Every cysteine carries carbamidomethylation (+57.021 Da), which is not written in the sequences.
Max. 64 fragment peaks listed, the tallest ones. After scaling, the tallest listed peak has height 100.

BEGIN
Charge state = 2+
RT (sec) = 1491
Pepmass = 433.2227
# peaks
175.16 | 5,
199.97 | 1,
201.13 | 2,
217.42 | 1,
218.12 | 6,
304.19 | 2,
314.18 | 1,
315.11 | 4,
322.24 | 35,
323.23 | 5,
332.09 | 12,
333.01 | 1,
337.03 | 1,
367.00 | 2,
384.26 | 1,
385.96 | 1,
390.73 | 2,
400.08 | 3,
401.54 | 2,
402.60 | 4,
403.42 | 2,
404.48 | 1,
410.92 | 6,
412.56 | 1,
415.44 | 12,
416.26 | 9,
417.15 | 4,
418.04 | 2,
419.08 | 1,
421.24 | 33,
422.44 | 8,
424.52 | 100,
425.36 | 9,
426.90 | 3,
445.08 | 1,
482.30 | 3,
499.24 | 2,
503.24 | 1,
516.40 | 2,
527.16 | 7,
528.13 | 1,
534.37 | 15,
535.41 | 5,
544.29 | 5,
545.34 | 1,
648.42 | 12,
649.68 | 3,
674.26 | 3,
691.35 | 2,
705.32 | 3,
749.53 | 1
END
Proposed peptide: CGNLVFR [99%]
Molecular formula: C37H60N12O10S
Calculated mass: 864.4276 Da
Precursor mass error: +3.7 ppm
Matched intensity: 72%
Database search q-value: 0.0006
Source protein: Succinyl-CoA:3-ketoacid-coenzyme A transferase (Tb11.02.0290, Q386P1)
Residues: 190-196
Residues the ladder does not order: C1-G2
Annotation: [(424.52, "precursor-H2O++"), (322.24, "y2"), (421.24, "y3"), (534.37, "y4"), (332.09, "b3"), (648.42, "y5"), (422.44, "y3 isotope"), (527.16, "b5-NH3"), (218.12, "b2"), (175.16, "y1"), (544.29, "b5"), (535.41, "y4 isotope"), (315.11, "b3-NH3"), (674.26, "b6-NH3"), (691.35, "b6"), (528.13, "b5-NH3 isotope"), (545.34, "b5 isotope")]

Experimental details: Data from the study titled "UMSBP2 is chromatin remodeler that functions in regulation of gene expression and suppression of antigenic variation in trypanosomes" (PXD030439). The sample analysed here came from Trypanosoma brucei. Sample details: material: cell lysate; treatment: affinity pull-down with TbUMSBP2 bait; extract: high-salt eluate, SDS-PAGE gel band, tryptic digest. Digestion was done with trypsin. The mass spectrometer used was LTQ Orbitrap, with CID as the fragmentation method. Expect fragment mass errors of up to 0.5 m/z.